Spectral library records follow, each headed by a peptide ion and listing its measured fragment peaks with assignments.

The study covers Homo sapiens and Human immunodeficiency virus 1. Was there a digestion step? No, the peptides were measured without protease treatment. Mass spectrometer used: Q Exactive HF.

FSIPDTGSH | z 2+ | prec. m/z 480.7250
69.070 <30>
72.081 <522>
74.060 <40> [imm. T]
79.021 <35>
84.045 <46>
84.081 <114>
86.097 <1000> [imm. L/I]
102.055 <44>
104.071 <109>
110.071 <145> [imm. H]
120.081 <288> [imm. F]
122.081 <119>
129.102 <175>
132.102 <37>
136.076 <122>
139.123 <186>
155.118 <30>
156.077 <231> [y1]
159.113 <121>
166.086 <36>
169.097 <33>
173.129 <85> [int(SI-CO)]
187.108 <87>
201.123 <33> [int(SI)]
207.113 <78> [a2]
213.490 <27>
217.097 <48> [b2-H2O]
235.108 <136> [b2]
255.145 <31>
256.129 <71>
319.140 <33>
330.181 <81> [b3-H2O]
401.178 <98> [y4]
458.188 <28> [int(PDTGS)]
516.205 <41> [y5]
516.255 <28>
573.278 <147>
595.246 <37> [y6-H2O]
613.257 <438> [y6]
773.395 <43>
Reliability: high, 99%

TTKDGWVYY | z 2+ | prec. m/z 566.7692
84.045 <34>
84.081 <106> [imm. K-NH3]
86.097 <122>
91.054 <29>
104.071 <21>
110.071 <44>
119.049 <32>
120.081 <96>
129.102 <133>
130.065 <39>
130.086 <34>
136.076 <1000> [imm. Y]
159.092 <20> [imm. W]
165.055 <135>
166.086 <36>
175.108 <41> [a2]
182.081 <326> [y1]
201.123 <22>
203.103 <37> [b2]
235.144 <41> [int(VY-CO)]
244.129 <21> [int(KD)]
263.139 <47> [int(VY)]
277.118 <20>
328.118 <30>
345.145 <319> [y2]
359.135 <68> [int(DGW)]
446.225 <31> [b4]
458.204 <49> [int(DGWV)]
487.230 <24> [int(KDGW)]
558.304 <23>
586.299 <141>
661.331 <24> [a6]
689.326 <73> [b6]
749.362 <32>
760.400 <82> [a7]
770.383 <63> [b7-H2O]
788.393 <156> [b7]
930.436 <23> [y7]
951.458 <19> [b8]
1132.683 <26>
Reliability: high, 99%

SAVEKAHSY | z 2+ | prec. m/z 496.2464
70.065 <350>
72.081 <372> [imm. V]
74.060 <52>
84.044 <32> [imm. E-H2O]
84.081 <912> [imm. K-NH3]
86.097 <66>
104.071 <64>
110.071 <185> [imm. H]
115.086 <49>
122.081 <30>
129.102 <1000>
131.082 <239> [a2]
136.076 <72> [imm. Y]
143.118 <35>
159.076 <248> [b2]
173.092 <41>
182.081 <78> [y1]
200.139 <61>
201.123 <85>
213.123 <34>
213.687 <96>
226.155 <127>
229.118 <37>
258.145 <68> [b3]
269.113 <121> [y2]
311.146 <92>
393.099 <39>
406.171 <44> [y3]
477.209 <39> [y4]
565.308 <33>
605.304 <75> [y5]
716.336 <63> [y6-H2O]
723.377 <41> [b7]
734.346 <130> [y6]
815.403 <53> [y7-H2O]
828.420 <49>
833.413 <165> [y7]
973.471 <86>
990.539 <51>
991.485 <159> [p]
Reliability: high, 99%